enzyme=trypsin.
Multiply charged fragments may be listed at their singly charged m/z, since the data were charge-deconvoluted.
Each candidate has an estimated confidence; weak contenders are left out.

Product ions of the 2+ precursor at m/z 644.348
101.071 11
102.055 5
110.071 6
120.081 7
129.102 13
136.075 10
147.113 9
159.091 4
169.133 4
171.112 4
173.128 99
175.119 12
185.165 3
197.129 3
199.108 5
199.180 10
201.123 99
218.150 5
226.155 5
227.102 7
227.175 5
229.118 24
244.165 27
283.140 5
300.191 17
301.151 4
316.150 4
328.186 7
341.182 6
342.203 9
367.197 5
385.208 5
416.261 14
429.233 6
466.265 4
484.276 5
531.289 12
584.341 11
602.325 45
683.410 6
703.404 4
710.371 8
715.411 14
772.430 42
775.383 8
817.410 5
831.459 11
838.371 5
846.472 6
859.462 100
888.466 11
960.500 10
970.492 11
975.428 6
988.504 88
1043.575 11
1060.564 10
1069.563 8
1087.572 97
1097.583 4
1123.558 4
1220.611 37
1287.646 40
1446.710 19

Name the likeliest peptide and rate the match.
TVVESGIADQLR, 0.99

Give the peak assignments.
y8: 859.462
b2: 201.123
a2: 173.128
y10: 1087.572
y9: 988.504
y5: 602.325
y7: 772.430
VE internal: 229.118
b3: 300.191
y3: 416.261
y6: 715.411
y4: 531.289
y1: 175.119
y9-H2O: 970.492
imm Q: 101.071
y10-H2O: 1069.563
VVE internal: 328.186
b4: 429.233
imm E: 102.055
VES internal: 316.150
GI internal: 171.112

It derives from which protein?
Serine/threonine-protein phosphatase 4 regulatory subunit 3 isoform X1 (LOC104219950, A0A1U7VM32, Nicotiana sylvestris), residues 153 to 164; the same sequence is also encoded elsewhere (other genes: 3).

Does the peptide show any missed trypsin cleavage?
No, none.

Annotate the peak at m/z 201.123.
The peak at m/z 201.123 is the ion b2, which here means the first 2 residues (TV), charge 1+.